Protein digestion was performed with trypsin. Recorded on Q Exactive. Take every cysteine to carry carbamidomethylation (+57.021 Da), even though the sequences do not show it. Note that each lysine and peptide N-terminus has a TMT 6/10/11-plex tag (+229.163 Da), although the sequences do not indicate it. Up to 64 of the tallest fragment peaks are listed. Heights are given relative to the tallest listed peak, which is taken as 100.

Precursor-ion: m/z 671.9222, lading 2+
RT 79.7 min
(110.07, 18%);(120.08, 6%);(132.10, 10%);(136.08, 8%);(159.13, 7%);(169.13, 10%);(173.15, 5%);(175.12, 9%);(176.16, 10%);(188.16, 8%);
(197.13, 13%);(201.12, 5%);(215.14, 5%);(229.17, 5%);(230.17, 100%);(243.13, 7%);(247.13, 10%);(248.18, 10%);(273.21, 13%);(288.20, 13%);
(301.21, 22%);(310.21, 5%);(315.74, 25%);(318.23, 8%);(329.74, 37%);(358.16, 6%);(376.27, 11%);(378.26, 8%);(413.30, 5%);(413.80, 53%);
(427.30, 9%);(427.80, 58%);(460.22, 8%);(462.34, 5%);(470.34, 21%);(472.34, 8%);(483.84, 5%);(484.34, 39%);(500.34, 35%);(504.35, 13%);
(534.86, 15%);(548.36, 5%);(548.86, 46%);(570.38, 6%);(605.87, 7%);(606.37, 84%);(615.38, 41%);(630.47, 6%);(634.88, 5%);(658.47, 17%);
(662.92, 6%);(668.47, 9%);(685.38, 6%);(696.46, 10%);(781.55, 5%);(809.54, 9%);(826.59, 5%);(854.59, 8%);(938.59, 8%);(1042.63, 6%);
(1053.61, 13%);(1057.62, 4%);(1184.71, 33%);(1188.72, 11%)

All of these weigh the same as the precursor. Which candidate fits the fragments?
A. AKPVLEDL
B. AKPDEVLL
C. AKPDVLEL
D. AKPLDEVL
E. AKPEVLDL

AKPVLEDL, listed as A. The number of matched b and y ions is 11 for A, 6 for B, 6 for C, 6 for D and 8 for E.

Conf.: confident, 99%
Matched peaks: 132.10 y1 | 230.17 intact tag | 247.13 y2 | 273.21 a1 | 301.21 b1 | 310.21 int PVL | 358.16 y3-H2O | 427.80 b4 2+ | 484.34 b5 2+ | 548.86 b6 2+ | 606.37 b7 2+ | 630.47 a2 | 658.47 b2 | 662.92 precursor-H2O 2+ | 685.38 y6 | 826.59 a4 | 854.59 b4 | 1042.63 y7